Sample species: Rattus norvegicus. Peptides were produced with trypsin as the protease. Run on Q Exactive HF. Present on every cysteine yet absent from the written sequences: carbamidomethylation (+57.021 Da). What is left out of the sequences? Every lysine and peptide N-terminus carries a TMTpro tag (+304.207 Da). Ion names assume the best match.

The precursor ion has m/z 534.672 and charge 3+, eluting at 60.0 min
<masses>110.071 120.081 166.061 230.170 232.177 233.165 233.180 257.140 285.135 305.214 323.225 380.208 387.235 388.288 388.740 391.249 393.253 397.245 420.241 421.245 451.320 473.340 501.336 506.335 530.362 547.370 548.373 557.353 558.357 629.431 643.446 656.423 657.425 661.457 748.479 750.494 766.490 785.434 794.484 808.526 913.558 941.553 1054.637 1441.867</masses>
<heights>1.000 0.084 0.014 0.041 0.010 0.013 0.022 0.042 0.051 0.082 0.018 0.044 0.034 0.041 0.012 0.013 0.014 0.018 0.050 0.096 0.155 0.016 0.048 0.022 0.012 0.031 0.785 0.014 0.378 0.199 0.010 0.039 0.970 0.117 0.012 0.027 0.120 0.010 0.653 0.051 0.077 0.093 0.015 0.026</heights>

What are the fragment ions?
y1 451.32 | y2 548.37 | y3 661.46 | y4 808.53 | b2 501.34 | b3 558.36 | b4 657.43 | b5 794.48 | b6 941.55 | b7 1054.64 | y3-H2O 643.45 | b5-H2O^2 388.74 | a2 473.34 | a3 530.36 | a4 629.43 | a5 766.49 | a6 913.56 | internal HF-CO 257.14 | internal HF 285.14 | immonium H 110.07 | immonium F 120.08 | tag ion 305.21

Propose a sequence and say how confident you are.
PVGVHFLPK
Estimated confidence: 99%
Competing matches: nothing close